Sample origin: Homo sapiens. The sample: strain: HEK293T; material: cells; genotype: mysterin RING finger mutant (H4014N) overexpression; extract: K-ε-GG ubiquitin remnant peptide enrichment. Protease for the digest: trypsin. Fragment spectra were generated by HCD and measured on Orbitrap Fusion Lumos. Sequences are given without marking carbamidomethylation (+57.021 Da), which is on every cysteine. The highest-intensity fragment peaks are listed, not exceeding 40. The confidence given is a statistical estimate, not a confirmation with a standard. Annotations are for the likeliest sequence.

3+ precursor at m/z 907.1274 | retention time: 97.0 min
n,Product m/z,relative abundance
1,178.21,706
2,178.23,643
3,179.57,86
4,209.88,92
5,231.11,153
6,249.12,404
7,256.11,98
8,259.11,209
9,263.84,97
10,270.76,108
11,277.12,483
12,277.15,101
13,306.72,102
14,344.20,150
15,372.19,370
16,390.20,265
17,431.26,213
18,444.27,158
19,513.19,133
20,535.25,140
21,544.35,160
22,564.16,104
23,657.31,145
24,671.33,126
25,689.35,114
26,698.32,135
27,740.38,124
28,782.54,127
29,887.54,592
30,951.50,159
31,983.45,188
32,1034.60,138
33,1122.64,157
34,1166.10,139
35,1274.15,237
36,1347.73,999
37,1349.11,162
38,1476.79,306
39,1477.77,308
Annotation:
  249.12 a2
  259.11 b2-H2O
  277.12 b2
  344.20 PFV internal
  372.19 b3-H2O
  390.20 b3
  431.26 y4
  444.27 y8 2+
  535.25 b4-H2O
  544.35 y5
  698.32 b5-H2O
  887.54 y8
  983.45 b8-H2O
  1034.60 y9
  1347.73 y12
  1476.79 y13
Rank 1: EFIYYADVK(+114.04)EPESFPFVILGNK 90%
Monoisotopic mass: 2718.3581 Da
Bond coverage: 8 of 21
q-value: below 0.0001
Source protein: Ras-related protein Rab-9A (RAB9A, P51151)
Residues: 104-125
Neutral mass: 2718.360 Da
Residues the ladder does not order: E1-F2, Y4-K9, P11-S13, P15-V17, L19-K22